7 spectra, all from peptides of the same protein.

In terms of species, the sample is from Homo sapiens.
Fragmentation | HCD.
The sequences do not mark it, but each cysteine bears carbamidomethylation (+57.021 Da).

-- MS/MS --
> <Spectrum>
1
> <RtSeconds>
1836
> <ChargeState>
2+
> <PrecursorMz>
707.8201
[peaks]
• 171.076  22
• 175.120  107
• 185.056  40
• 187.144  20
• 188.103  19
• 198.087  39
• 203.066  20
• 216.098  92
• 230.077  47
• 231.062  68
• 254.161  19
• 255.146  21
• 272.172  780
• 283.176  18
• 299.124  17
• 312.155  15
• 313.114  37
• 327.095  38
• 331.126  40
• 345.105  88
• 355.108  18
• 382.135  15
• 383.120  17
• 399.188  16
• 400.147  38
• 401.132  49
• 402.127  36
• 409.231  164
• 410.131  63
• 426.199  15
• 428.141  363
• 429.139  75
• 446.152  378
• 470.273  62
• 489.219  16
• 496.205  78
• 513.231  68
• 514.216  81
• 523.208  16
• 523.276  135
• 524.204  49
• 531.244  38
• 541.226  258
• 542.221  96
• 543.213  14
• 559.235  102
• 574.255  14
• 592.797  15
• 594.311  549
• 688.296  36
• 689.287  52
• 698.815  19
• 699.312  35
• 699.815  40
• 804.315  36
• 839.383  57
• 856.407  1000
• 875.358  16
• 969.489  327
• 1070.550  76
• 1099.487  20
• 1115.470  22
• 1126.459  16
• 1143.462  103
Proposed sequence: DDNTLFDANHPR
Confidence: high, 99%
Interpreted peaks: y1 at 175.120 | NT-CO internal at 188.103 | NT-H2O internal at 198.087 | a2 at 203.066 | NT internal at 216.098 | DN internal at 230.077 | b2 at 231.062 | y2-H2O at 254.161 | y2-NH3 at 255.146 | y2 at 272.172 | DNT-H2O internal at 313.114 | b3-H2O at 327.095 | DNT internal at 331.126 | b3 at 345.105 | y3 at 409.231 | b4-H2O at 428.141 | b4 at 446.152 | y4 at 523.276 | a5 at 531.244 | b5-H2O at 541.226 | b5 at 559.235 | y10²⁺ at 592.797 | y5 at 594.311 | b6-H2O at 688.296 | b6-NH3 at 689.287 | precursor-H2O²⁺ at 698.815 | precursor-NH3²⁺ at 699.312 | precursor-NH3²⁺ iso1 at 699.815 | b7-NH3 at 804.315 | y7-NH3 at 839.383 | y7 at 856.407 | y8 at 969.489 | y9 at 1070.550 | a10 at 1115.470 | b10-NH3 at 1126.459 | b10 at 1143.462

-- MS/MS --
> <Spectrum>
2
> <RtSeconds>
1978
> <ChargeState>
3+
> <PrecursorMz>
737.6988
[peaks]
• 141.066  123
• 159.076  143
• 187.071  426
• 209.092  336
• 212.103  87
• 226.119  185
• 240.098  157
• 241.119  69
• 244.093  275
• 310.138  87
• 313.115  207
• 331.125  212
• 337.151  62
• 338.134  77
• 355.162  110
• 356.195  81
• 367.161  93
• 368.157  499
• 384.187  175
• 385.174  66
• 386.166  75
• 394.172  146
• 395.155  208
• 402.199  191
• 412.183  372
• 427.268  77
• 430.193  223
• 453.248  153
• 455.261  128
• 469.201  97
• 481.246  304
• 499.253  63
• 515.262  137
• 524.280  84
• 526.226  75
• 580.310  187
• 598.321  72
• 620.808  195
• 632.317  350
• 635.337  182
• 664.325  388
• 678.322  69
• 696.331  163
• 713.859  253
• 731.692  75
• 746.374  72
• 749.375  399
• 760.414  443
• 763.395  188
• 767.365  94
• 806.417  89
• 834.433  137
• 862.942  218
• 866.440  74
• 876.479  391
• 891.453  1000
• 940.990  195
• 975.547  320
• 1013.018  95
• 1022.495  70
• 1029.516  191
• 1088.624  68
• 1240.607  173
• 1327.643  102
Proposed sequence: GEGSVGGGLAVSPNPGDKPMTQR
Confidence: high, 99%
Interpreted peaks: a2 at 159.076 | b2 at 187.071 | PN internal at 212.103 | b3 at 244.093 | b4-H2O at 313.115 | b4 at 331.125 | a5 at 402.199 | b5-H2O at 412.183 | b5 at 430.193 | b6-H2O at 469.201 | y9²⁺ at 515.262 | b7-H2O at 526.226 | y11²⁺ at 620.808 | y5 at 632.317 | y12²⁺ at 664.325 | b9-H2O at 696.331 | y13²⁺ at 713.859 | precursor-H2O³⁺ at 731.692 | y14²⁺ at 749.375 | y6 at 760.414 | b10-H2O at 767.365 | y16²⁺ at 834.433 | y17²⁺ at 862.942 | b11-H2O at 866.440 | y18²⁺ at 891.453 | y19²⁺ at 940.990 | y21²⁺ at 1013.018 | y9 at 1029.516 | y11 at 1240.607 | y12 at 1327.643

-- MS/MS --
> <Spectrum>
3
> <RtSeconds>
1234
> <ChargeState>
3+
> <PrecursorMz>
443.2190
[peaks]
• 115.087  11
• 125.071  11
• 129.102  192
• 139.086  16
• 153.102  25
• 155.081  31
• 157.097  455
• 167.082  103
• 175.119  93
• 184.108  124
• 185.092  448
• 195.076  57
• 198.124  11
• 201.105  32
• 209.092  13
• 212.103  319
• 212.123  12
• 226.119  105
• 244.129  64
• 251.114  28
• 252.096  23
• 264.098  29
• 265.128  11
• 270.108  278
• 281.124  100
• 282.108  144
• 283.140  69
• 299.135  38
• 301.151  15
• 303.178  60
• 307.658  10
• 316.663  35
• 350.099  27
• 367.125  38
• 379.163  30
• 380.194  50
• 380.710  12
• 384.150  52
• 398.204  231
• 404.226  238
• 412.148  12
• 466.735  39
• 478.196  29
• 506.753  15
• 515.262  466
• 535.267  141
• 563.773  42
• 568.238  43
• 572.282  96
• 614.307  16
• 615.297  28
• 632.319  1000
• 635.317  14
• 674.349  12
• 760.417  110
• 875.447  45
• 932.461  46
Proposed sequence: SPNPGDKPMTQR
Confidence: high, 99%
Interpreted peaks: PG internal at 155.081 | a2 at 157.097 | b2-H2O at 167.082 | y1 at 175.119 | PN-CO internal at 184.108 | b2 at 185.092 | PN internal at 212.103 | DK internal at 244.129 | PGD internal at 270.108 | b3-H2O at 281.124 | b3-NH3 at 282.108 | b3 at 299.135 | GDK internal at 301.151 | y2 at 303.178 | y5-H2O²⁺ at 307.658 | y5²⁺ at 316.663 | b4-NH3 at 379.163 | y6²⁺ at 380.710 | NPGD internal at 384.150 | PGDK internal at 398.204 | y3 at 404.226 | y8²⁺ at 466.735 | y9-NH3²⁺ at 506.753 | y9²⁺ at 515.262 | y4 at 535.267 | y10-NH3²⁺ at 563.773 | b6 at 568.238 | y10²⁺ at 572.282 | y5-H2O at 614.307 | y5-NH3 at 615.297 | y5 at 632.319 | y6 at 760.417 | y7 at 875.447 | y8 at 932.461

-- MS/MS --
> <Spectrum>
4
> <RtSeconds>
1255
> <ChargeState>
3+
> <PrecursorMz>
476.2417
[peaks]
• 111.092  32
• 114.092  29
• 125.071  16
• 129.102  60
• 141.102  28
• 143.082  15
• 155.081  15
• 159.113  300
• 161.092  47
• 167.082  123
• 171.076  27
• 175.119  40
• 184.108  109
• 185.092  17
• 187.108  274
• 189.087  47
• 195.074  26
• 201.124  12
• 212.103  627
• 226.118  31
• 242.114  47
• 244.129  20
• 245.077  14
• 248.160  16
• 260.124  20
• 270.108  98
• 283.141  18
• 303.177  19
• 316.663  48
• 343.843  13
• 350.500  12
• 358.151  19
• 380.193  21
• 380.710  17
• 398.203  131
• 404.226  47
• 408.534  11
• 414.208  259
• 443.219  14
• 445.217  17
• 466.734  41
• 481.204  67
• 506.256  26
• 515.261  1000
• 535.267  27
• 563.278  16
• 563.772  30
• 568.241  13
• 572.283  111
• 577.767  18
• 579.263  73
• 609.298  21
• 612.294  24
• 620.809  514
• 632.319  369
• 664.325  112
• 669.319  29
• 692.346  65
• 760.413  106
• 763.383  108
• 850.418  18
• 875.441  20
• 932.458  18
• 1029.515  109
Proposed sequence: VSPNPGDKPMTQR
Confidence: high, 99%
Interpreted peaks: PG internal at 155.081 | a2 at 159.113 | SP-H2O internal at 167.082 | y1 at 175.119 | PN-CO internal at 184.108 | SP internal at 185.092 | b2 at 187.108 | PN internal at 212.103 | DK internal at 244.129 | PGD internal at 270.108 | y2 at 303.177 | y5²⁺ at 316.663 | b4-H2O at 380.193 | y6²⁺ at 380.710 | b4 at 398.203 | y3 at 404.226 | y11³⁺ at 414.208 | y12³⁺ at 443.219 | y8²⁺ at 466.734 | PNPGD internal at 481.204 | y9-H2O²⁺ at 506.256 | y9²⁺ at 515.261 | y4 at 535.267 | y10-H2O²⁺ at 563.278 | y10-NH3²⁺ at 563.772 | y10²⁺ at 572.283 | PNPGDK internal at 609.298 | y11-NH3²⁺ at 612.294 | y11²⁺ at 620.809 | y5 at 632.319 | y12²⁺ at 664.325 | y6 at 760.413 | y7 at 875.441 | y8 at 932.458 | y9 at 1029.515

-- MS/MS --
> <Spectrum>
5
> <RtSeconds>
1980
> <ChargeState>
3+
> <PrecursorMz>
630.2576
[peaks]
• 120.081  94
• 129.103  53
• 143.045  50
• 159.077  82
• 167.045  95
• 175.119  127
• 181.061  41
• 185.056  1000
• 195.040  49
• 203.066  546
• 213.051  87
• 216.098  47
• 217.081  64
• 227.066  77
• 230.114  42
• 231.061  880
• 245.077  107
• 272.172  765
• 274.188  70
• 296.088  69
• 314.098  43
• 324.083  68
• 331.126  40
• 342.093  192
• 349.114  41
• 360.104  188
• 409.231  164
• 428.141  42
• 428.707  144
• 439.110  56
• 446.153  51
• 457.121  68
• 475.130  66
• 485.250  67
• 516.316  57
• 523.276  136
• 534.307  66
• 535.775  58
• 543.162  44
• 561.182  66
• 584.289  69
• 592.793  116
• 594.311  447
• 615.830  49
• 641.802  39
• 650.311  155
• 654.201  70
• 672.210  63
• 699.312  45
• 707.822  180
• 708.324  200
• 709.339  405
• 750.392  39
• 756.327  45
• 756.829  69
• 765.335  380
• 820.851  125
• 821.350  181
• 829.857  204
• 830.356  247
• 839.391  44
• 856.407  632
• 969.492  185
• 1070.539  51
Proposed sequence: DDEDDDNTLFDANHPR
Confidence: high, 99%
Interpreted peaks: immonium F at 120.081 | y1 at 175.119 | a2 at 203.066 | b2-H2O at 213.051 | NT internal at 216.098 | DE-CO internal at 217.081 | DE-H2O internal at 227.066 | b2 at 231.061 | DE internal at 245.077 | y2 at 272.172 | DNT internal at 331.126 | b3-H2O at 342.093 | b3 at 360.104 | y3 at 409.231 | y7²⁺ at 428.707 | DDNT internal at 446.153 | b4-H2O at 457.121 | b4 at 475.130 | y8²⁺ at 485.250 | y4 at 523.276 | y9²⁺ at 535.775 | y10²⁺ at 592.793 | y5 at 594.311 | y11²⁺ at 650.311 | y12-NH3²⁺ at 699.312 | y12²⁺ at 707.822 | y12²⁺ iso1 at 708.324 | y6 at 709.339 | y13-H2O²⁺ at 756.327 | y13-NH3²⁺ at 756.829 | y13²⁺ at 765.335 | y14-H2O²⁺ at 820.851 | y14-NH3²⁺ at 821.350 | y14²⁺ at 829.857 | y14²⁺ iso1 at 830.356 | y7 at 856.407 | y8 at 969.492 | y9 at 1070.539

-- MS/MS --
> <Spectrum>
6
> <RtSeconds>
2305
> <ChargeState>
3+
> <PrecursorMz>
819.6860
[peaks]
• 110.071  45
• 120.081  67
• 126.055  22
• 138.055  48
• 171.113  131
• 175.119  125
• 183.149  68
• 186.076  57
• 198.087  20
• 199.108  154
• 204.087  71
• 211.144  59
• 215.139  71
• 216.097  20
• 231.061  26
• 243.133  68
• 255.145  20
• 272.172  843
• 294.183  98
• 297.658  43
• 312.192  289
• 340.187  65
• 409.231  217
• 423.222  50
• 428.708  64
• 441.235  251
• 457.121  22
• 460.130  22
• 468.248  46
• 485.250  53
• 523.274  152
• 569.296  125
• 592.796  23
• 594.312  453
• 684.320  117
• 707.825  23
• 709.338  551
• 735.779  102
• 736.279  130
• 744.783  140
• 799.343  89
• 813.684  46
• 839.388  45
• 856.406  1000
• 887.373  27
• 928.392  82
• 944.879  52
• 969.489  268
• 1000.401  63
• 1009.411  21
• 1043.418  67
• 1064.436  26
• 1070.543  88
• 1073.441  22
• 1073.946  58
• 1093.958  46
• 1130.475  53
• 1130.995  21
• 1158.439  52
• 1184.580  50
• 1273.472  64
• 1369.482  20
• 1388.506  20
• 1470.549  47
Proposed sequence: TPLEQDDEDDDNTLFDANHPR
Confidence: fairly high, 95%
Interpreted peaks: immonium H at 110.071 | immonium F at 120.081 | a2 at 171.113 | y1 at 175.119 | PL-CO internal at 183.149 | NT-H2O internal at 198.087 | b2 at 199.108 | PL internal at 211.144 | TL internal at 215.139 | NT internal at 216.097 | DD internal at 231.061 | LE internal at 243.133 | y2-NH3 at 255.145 | y2 at 272.172 | b3-H2O at 294.183 | y5²⁺ at 297.658 | b3 at 312.192 | PLE internal at 340.187 | y3 at 409.231 | b4-H2O at 423.222 | y7²⁺ at 428.708 | b4 at 441.235 | DDDN internal at 460.130 | PLEQ internal at 468.248 | y8²⁺ at 485.250 | y4 at 523.274 | b5 at 569.296 | y10²⁺ at 592.796 | y5 at 594.312 | b6 at 684.320 | y12²⁺ at 707.825 | y6 at 709.338 | b7 at 799.343 | precursor-H2O³⁺ at 813.684 | y7-NH3 at 839.388 | y7 at 856.406 | y15²⁺ at 887.373 | b8 at 928.392 | y16²⁺ at 944.879 | y8 at 969.489 | y17-NH3²⁺ at 1000.401 | b9 at 1043.418 | y18-H2O²⁺ at 1064.436 | y9 at 1070.543 | y18²⁺ at 1073.441 | b10 at 1158.439 | y10 at 1184.580 | b11 at 1273.472 | b13-H2O at 1470.549

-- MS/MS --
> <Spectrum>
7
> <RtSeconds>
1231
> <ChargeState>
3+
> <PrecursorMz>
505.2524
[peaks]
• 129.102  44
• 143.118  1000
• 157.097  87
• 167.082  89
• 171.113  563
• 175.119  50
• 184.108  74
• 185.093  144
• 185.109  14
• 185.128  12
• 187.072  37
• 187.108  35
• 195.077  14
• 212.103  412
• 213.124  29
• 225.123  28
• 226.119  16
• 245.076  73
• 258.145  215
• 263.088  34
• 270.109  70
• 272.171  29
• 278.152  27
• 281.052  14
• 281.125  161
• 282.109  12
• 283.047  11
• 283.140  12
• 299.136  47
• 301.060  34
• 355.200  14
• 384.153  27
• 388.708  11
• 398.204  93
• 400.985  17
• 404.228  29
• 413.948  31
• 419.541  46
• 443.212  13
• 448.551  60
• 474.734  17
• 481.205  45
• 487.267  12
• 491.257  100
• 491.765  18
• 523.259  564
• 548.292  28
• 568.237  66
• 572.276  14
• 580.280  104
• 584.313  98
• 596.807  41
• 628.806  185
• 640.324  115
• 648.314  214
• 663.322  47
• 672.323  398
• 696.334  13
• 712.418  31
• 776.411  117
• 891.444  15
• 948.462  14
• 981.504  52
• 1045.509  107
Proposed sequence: AVSPNPGDKPM[Oxidation]TQR
Confidence: high, 99%
Interpreted peaks: a2 at 143.118 | SP-CO internal at 157.097 | SP-H2O internal at 167.082 | b2 at 171.113 | y1 at 175.119 | PN-CO internal at 184.108 | SP internal at 185.093 | VS internal at 187.108 | PN internal at 212.103 | b3 at 258.145 | PGD internal at 270.109 | SPN-H2O internal at 281.125 | SPN internal at 299.136 | b4 at 355.200 | NPGD internal at 384.153 | y6²⁺ at 388.708 | VSPN internal at 398.204 | y3 at 404.228 | y11³⁺ at 419.541 | y12³⁺ at 448.551 | y8²⁺ at 474.734 | PNPGD internal at 481.205 | y4-CH4SO at 487.267 | y9-CH4SO²⁺ at 491.257 | y9²⁺ at 523.259 | y10²⁺ at 580.280 | y5-CH4SO at 584.313 | y11-CH4SO²⁺ at 596.807 | y11²⁺ at 628.806 | y12-CH4SO²⁺ at 640.324 | y5 at 648.314 | y12-H2O²⁺ at 663.322 | y12²⁺ at 672.323 | y6 at 776.411 | y7 at 891.444 | y8 at 948.462 | y9 at 1045.509

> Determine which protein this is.
Membrane protein FAM174A (FAM174A, Q8TBP5).

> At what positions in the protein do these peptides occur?
GEGSVGGGLAVSPNPGDKPMTQR (101-123), AVSPNPGDKPMTQR (110-123), VSPNPGDKPMTQR (111-123), SPNPGDKPMTQR (112-123), TPLEQDDEDDDNTLFDANHPR (169-189), DDEDDDNTLFDANHPR (174-189), DDNTLFDANHPR (178-189).

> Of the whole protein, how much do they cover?
23% (44 of 190 residues).